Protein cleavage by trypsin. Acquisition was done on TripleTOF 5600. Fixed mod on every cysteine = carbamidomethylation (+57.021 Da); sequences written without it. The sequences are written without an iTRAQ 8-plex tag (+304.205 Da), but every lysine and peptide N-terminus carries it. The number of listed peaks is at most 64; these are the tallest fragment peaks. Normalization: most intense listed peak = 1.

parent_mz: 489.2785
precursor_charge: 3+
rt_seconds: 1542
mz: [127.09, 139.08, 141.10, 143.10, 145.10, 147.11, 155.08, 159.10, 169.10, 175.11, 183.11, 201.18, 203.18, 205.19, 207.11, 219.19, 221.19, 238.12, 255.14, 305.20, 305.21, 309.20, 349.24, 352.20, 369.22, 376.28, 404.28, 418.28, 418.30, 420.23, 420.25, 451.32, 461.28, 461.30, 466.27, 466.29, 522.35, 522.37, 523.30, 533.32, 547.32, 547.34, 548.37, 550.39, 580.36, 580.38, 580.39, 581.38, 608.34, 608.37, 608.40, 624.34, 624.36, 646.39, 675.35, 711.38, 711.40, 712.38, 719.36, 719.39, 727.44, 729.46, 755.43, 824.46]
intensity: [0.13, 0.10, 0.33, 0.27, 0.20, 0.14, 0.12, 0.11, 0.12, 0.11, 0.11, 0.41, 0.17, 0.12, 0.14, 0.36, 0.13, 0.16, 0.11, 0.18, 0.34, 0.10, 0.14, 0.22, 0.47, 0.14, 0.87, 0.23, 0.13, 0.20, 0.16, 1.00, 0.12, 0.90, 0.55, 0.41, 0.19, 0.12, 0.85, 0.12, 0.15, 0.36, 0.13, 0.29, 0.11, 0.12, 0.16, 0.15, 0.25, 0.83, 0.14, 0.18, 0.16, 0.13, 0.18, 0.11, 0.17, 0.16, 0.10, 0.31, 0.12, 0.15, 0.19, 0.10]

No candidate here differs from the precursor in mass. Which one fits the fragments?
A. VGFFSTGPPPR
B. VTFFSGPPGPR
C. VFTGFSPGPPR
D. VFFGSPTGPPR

Option: A; peptide: VGFFSTGPPPR. b and y ions with a match: 9 for A, 2 for B, 3 for C and 5 for D.

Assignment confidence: 0.99
Marked peaks: y(2)-NH3 = 255.14, tag ion = 305.21, y(3)-NH3 = 352.20, y(3) = 369.22, a(1) = 376.28, b(1) = 404.28, b(2) = 461.30, y(4) = 466.27, y(5) = 523.30, a(3) = 580.38, b(3) = 608.37, y(6) = 624.34, y(7) = 711.38, a(4) = 727.44, b(4) = 755.43, b(5)-H2O = 824.46